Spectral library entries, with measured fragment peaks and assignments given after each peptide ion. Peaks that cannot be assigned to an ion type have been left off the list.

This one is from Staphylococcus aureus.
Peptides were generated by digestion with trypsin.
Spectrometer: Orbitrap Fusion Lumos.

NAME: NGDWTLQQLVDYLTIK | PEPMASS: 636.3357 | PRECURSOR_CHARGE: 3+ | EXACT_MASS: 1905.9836
            mz  abundance [%]     assignment
--------------------------------------------
       136.076             19          Imm-Y
       147.113              7            y_1
       159.092             17          Imm-W
       172.071             11            b_2
       187.144              8     int(TL-28)
       215.139              9        int(TL)
       287.098             12            b_3
       361.243             23            y_3
       556.219             21         b_5-18
       574.222             15            b_5
       752.417             61            y_6
       815.371             12            b_7
       851.487            100            y_7
       964.571             28            y_8
      1075.614             16         y_9-17
Confidence: 0.99

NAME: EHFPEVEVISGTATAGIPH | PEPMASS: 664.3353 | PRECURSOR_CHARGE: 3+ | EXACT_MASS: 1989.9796
            mz  abundance [%]     assignment
--------------------------------------------
       110.071              3          Imm-H
       156.076             12            y_1
       185.165              2     int(VI-28)
       201.123              5        int(IS)
       213.159              2        int(VI)
       227.103              3        int(PE)
       229.118              4        int(EV)
       235.119             27         y_2-18
       246.107              2       int(SGT)
       249.098              5         b_2-18
       253.129             81            y_2
       267.109             12            b_2
       326.172              4       int(PEV)
       370.175              2          b_6^2
       374.174              2       int(FPE)
       375.202              2       y_8-18^2
       396.167              3         b_3-18
       403.713              3       y_9-18^2
       414.178             27            b_3
       423.237              7            y_4
       455.214             12      int(PEVE)
       494.274              8            y_5
       540.773              2          b_9^2
       595.322             16            y_6
       622.265              3         b_5-18
       640.273              8            b_5
       666.360              5            y_7
       721.323              4         b_6-18
       739.345             20            b_6
       767.406              2            y_8
       806.421              3         y_9-18
       824.430             13            y_9
       850.380             14         b_7-18
       868.389            100            b_7
       893.448             11        y_10-18
       911.466             23           y_10
       939.457              4            a_8
       949.445             12         b_8-18
       967.458             83            b_8
      1024.553              3           y_11
      1080.545             15            b_9
Confidence: 0.99

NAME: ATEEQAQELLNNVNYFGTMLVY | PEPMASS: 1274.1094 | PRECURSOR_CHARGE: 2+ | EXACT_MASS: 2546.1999
            mz  abundance [%]     assignment
--------------------------------------------
       136.075             21          Imm-Y
       185.164             22     int(LV-28)
       213.159             20        int(LV)
       217.135             16     int(ML-28)
       233.094             16        int(TM)
       245.131             24        int(ML)
       250.118             20     int(NY-28)
       258.108             24        int(EQ)
       272.105             24    int(GTM-18)
       278.113             21        int(NY)
       281.149             18            y_2
       284.123             27         b_3-18
       288.134             23    int(FGT-18)
       290.116             18       int(GTM)
       306.144             18       int(FGT)
       311.136             33    int(EQA-18)
       328.161             37       int(QAQ)
       329.146             19       int(EQA)
       369.140             24    int(EEQ-18)
       387.151             23       int(EEQ)
       403.198             23      int(GTML)
       425.182             26       int(NYF)
       431.177             31            b_4
       541.225             24         b_5-18
       559.235             62            b_5
       612.262             37         b_6-18
       630.273             54            b_6
       740.323             18         b_7-18
       758.331             50            b_7
       869.364             27         b_8-18
       887.374             95            b_8
       982.447             29         b_9-18
       983.438             31         b_9-17
      1000.458            100            b_9
      1095.531             20        b_10-18
      1113.542             61           b_10
      1227.589             23           b_11
      1324.604             20        b_12-17
      1341.626             34           b_12
      1423.672             21        b_13-17
      1440.696             96           b_13
Confidence: 0.99